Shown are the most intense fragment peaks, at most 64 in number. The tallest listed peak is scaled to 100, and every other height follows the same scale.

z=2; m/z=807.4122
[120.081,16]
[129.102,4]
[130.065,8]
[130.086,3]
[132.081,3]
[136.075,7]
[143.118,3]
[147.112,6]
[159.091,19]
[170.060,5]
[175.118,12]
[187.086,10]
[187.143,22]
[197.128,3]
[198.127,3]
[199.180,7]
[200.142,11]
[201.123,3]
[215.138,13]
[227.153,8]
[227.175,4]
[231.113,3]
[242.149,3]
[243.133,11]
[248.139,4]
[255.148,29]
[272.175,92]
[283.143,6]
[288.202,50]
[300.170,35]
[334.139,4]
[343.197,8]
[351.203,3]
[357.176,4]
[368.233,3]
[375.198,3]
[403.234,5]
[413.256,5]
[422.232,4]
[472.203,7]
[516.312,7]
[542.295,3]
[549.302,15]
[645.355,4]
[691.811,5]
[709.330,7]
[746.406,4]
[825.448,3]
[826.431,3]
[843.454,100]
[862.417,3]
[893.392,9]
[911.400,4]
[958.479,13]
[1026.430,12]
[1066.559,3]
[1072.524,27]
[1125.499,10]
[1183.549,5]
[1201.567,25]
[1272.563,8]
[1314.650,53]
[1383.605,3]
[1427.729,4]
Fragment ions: 175.118 (y1 +R); 288.202 (y2 +L); 403.234 (y3 +D); 516.312 (y4 +L); 645.355 (y5 +E); 746.406 (y6 +T); 843.454 (y7 +P); 422.232 (y7^2); 958.479 (y8 +D); 1072.524 (y9 +N); 1201.567 (y10 +E); 1314.650 (y11 +L); 1427.729 (y12 +I); 300.170 (b2 +WI); 413.256 (b3 +L); 542.295 (b4 +E); 825.448 (y7-H2O); 826.431 (y7-NH3); 1183.549 (y10-H2O); 272.175 (a2); 199.180 (internal IL-CO); 215.138 (internal LE-CO); 227.175 (internal IL); 243.133 (internal LE); 357.176 (internal LEN); 472.203 (internal LEND); 159.091 (imm. W)
Ranked matches:
  WILENDPTELDLR (confident)
Molecular formula: C72H112N18O24; Intensity explained: 67%; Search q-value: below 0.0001; Measured neutral mass: 1612.810 Da; Order taken from the database: none

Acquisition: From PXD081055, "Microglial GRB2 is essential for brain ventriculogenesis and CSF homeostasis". The sample material stems from Mus musculus. The sample: material: whole brain; genotype: microglia-specific Grb2 knockout (Cx3cr1-Cre Grb2 fl/fl); health: hydrocephalus. The proteins were cleaved with trypsin. The spectra come from Q Exactive Plus, and fragmentation was by HCD.